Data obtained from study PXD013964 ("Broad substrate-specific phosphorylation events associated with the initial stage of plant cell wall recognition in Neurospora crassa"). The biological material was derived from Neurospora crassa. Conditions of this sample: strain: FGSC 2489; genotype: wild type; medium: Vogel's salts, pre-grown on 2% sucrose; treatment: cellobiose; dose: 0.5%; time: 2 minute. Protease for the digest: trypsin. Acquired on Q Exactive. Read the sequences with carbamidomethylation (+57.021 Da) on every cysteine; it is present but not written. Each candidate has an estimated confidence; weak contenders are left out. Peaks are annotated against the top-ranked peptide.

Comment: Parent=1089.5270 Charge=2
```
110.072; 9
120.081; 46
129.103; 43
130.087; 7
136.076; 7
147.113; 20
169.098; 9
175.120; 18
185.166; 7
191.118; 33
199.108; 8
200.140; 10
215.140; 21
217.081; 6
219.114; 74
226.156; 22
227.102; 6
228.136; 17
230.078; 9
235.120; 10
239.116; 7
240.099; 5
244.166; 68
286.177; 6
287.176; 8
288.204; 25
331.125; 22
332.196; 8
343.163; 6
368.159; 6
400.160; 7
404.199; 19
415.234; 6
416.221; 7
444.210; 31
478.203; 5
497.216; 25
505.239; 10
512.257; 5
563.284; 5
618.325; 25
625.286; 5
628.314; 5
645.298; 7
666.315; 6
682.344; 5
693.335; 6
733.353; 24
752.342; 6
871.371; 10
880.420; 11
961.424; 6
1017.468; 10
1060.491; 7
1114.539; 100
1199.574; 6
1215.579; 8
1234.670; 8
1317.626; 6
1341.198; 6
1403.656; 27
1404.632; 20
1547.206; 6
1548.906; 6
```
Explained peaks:
y1	147.113
y2	244.166
y3	404.199
y4	505.239
y5	618.325
y6	733.353
y7	880.420
y8	1017.468
y9	1114.539
y10	1215.579
y12	1403.656
b2	219.114
b3	332.196
y1-H2O	129.103
y1-NH3	130.087
y2-H2O	226.156
y12-H2O^2+	693.335
b4-H2O	415.234
b6-NH3	645.298
a2	191.118
internal TP	199.108
internal NL-CO	200.140
internal IT	215.140
internal TD	217.081
internal NL	228.136
internal DN	230.078
internal PH	235.120
internal AIT	286.177
internal TDN	331.125
internal DNL	343.163
internal HFD	400.160
internal ITDN	444.210
internal PHFD	497.216
H immonium	110.072
F immonium	120.081
Possible identities:
  FAITDNLSTTPHFDLTCPK: near certain, 99%
Calculated monoisotopic mass: 2177.0463 Da; Precursor mass error: -3.1 ppm; Matched intensity: 77%; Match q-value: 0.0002; Source protein: GPI-anchored cell wall beta-1,3-endoglucanase EglC (NCU09175, Q7S340); Neutral mass: 2177.039 Da; Order not fixed by the main ion series: F1-A2, T4-L7, S8-T9